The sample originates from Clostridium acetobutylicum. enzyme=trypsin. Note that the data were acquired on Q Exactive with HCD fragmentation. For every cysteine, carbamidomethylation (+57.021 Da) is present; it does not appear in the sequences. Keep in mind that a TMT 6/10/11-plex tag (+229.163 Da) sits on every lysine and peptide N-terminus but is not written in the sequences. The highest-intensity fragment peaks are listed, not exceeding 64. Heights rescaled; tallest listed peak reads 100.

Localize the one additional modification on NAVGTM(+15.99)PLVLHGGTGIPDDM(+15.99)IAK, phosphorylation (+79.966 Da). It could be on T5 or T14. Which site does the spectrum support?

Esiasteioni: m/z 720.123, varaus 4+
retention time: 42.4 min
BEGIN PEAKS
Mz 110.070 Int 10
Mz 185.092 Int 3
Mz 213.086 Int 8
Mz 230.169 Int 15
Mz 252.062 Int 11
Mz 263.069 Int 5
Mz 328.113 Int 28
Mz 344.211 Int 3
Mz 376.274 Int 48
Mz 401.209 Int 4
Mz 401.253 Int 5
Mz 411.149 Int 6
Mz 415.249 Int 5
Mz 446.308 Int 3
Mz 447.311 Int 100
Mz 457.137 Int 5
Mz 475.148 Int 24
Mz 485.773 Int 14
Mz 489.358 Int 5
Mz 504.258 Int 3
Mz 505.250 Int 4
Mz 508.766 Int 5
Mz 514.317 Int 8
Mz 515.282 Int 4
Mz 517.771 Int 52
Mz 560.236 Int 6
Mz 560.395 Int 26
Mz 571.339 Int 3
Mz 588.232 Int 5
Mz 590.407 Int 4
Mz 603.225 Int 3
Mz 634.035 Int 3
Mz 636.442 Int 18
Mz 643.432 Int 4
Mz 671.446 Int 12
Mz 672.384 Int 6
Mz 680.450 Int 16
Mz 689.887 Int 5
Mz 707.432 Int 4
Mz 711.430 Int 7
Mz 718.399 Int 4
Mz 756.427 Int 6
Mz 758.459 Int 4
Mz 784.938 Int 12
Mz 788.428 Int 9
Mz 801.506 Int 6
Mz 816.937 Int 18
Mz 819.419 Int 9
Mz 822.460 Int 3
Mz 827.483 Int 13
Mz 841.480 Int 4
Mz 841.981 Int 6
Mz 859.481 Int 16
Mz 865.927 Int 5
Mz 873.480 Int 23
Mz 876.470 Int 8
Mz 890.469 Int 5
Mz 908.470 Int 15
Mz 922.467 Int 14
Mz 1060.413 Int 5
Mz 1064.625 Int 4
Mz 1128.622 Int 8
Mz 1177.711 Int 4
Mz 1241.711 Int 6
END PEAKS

Judged by b5 at 672.384, b6 at 819.419 and b9 at 1128.622, the fit is to T14 and not to T5. Modification site T14, peptide NAVGTM(+15.99)PLVLHGGT(+79.97)GIPDDM(+15.99)IAK.

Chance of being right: 99%
Ions assigned: imm(H) at 110.070, int. PD-CO at 185.092, int. PD at 213.086, whole tag at 230.169, int. DM(+15.99) at 263.069, int. PDD at 328.113, b1 at 344.211, y1 at 376.274, b2 at 415.249, y2 at 447.311, int. PDDM(+15.99) at 475.148, y7-CH4SO^2 at 485.773, y7-H2O^2 at 508.766, b3 at 514.317, y7^2 at 517.771, y3 at 560.395, b4 at 571.339, int. PDDM(+15.99)I at 588.232, y4-CH4SO at 643.432, b5 at 672.384, b11^2 at 689.887, y4 at 707.432, b12^2 at 718.399, y5-CH4SO at 758.459, b14-H3PO4^2 at 788.428, b15-H3PO4^2 at 816.937, b6 at 819.419, y5 at 822.460, b15^2 at 865.927, b16-H3PO4^2 at 873.480, b16^2 at 922.467, b9-CH4SO at 1064.625, b9 at 1128.622, b10-CH4SO at 1177.711, b10 at 1241.711